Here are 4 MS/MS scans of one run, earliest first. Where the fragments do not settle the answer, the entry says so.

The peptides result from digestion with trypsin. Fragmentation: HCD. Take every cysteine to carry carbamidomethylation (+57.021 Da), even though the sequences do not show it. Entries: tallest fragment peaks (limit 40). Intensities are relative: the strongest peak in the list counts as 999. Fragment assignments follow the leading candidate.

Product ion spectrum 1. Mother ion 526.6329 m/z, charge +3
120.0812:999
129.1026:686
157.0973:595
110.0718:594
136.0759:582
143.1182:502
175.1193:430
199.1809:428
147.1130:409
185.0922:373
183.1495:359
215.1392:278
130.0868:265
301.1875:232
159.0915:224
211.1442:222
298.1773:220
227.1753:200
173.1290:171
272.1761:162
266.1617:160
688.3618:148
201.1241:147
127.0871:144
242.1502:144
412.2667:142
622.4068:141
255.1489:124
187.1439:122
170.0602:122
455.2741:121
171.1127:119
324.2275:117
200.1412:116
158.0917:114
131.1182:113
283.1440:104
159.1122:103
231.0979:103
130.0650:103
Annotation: none made
Hits: unidentified

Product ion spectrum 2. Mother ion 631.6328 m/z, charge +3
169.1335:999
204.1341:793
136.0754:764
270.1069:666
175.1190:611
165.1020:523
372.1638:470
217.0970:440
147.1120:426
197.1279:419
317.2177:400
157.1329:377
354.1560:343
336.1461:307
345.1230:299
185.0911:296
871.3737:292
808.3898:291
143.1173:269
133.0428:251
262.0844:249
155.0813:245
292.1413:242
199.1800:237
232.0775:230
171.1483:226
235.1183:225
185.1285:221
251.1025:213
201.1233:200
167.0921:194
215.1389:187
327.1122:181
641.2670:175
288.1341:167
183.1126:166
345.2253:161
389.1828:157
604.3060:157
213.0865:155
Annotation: y1 = 147.1120; y2 = 204.1341; y3 = 317.2177; y7 = 808.3898; b3 = 372.1638; b6 = 641.2670; b2-H2O = 217.0970; b3-H2O = 354.1560; b8-H2O = 871.3737; int. PGD = 270.1069; int. HPG = 292.1413; imm C(cam) = 133.0428
Hits: {"FSHPGDFTPVCTTELGK": 0.90}
Elemental formula: C84H125N21O27S; Precursor mass error: -0.5 ppm; Stretches of unproven order: F1-H3, P4-D6, F7-V10, C11-E14

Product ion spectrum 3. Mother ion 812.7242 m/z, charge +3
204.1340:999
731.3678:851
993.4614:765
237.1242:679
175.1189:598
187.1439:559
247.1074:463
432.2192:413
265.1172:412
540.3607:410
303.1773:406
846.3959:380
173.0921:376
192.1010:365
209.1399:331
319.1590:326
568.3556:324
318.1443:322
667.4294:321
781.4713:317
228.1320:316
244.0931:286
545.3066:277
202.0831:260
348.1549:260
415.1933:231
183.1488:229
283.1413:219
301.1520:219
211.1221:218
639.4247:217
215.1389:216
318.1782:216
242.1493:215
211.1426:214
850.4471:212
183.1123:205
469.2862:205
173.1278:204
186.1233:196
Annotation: y2 = 204.1340; y3 = 319.1590; b2 = 173.0921; y2-H2O = 186.1233; y3-H2O = 301.1520; y4-H2O = 415.1933; b3-H2O = 318.1443; b18-NH3++ = 993.4614
Hits: {"ATYTLNSDGTVHVLNETWNDGK picked at isotope +1": 0.50}

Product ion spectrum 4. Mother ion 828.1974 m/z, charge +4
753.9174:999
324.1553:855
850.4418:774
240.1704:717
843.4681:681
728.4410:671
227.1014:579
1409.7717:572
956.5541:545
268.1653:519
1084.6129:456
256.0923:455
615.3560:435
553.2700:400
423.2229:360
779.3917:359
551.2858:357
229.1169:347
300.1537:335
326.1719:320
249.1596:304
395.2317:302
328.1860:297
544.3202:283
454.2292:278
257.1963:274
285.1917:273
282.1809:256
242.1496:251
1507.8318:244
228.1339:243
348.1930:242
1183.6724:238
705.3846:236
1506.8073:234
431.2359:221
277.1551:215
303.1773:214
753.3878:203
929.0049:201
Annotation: y2 = 303.1773; y3 = 431.2359; y4 = 544.3202; y5 = 615.3560; y6 = 728.4410; y7 = 843.4681; y8 = 956.5541; y9 = 1084.6129; y10 = 1183.6724; y12 = 1409.7717; y12++ = 705.3846; y13++ = 753.9174; b2 = 285.1917; b2-NH3 = 268.1653; a2 = 257.1963; int. PE = 227.1014; int. NL = 228.1339; int. VE = 229.1169; int. QI = 242.1496; int. PAL = 282.1809; int. DIA = 300.1537; int. PPE = 324.1553; int. PEV = 326.1719; int. PPEV = 423.2229; int. PEVQ = 454.2292; int. PPEVQ = 551.2858
Hits: {"K[Carbamyl]LAGDPNLHFVESPALAPPEVQIDIALQQR": 0.35}